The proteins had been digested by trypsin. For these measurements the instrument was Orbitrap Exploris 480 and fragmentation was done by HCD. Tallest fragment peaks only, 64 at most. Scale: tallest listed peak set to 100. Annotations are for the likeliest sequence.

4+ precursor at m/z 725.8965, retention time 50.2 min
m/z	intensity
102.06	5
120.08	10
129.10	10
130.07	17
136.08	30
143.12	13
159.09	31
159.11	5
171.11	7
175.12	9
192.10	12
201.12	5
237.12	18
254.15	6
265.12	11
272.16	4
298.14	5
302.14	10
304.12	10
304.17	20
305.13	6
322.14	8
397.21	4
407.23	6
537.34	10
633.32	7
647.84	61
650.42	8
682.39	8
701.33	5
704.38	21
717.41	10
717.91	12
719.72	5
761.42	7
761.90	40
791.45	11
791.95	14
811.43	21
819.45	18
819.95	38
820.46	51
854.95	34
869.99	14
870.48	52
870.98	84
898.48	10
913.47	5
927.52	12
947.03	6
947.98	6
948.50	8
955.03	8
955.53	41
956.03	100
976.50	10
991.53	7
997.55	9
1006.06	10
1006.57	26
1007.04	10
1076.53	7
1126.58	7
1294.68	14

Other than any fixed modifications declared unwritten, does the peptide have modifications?
None to report.

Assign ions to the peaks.
102.06 is immonium E; 143.12 is a2; 159.09 is immonium W; 171.11 is b2; 175.12 is y1; 254.15 is internal GPV; 298.14 is internal PAE; 302.14 is internal SVD; 304.17 is y2; 397.21 is internal DLPA; 537.34 is b6; 633.32 is y5; 647.84 is y11++; 650.42 is b7; 704.38 is y12++; 761.42 is y6; 761.90 is y13++; 811.43 is y14++; 854.95 is y15++; 898.48 is y7; 947.98 is y16++; 976.50 is y17++; 997.55 is y8; 1076.53 is y19++; 1126.58 is y9; 1294.68 is y11

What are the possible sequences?
GLGPVLIVAEGWSVDLPAEVHKTLDER - high

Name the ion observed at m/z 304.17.
Peak at m/z 304.17, assigned y2: the last 2 residues (ER), charge 1+.

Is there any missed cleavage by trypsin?
1, after K22.

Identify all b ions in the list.
b2, b6 and b7.

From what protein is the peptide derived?
L-fucose isomerase (fucI, B2UN39), residues 467 to 493.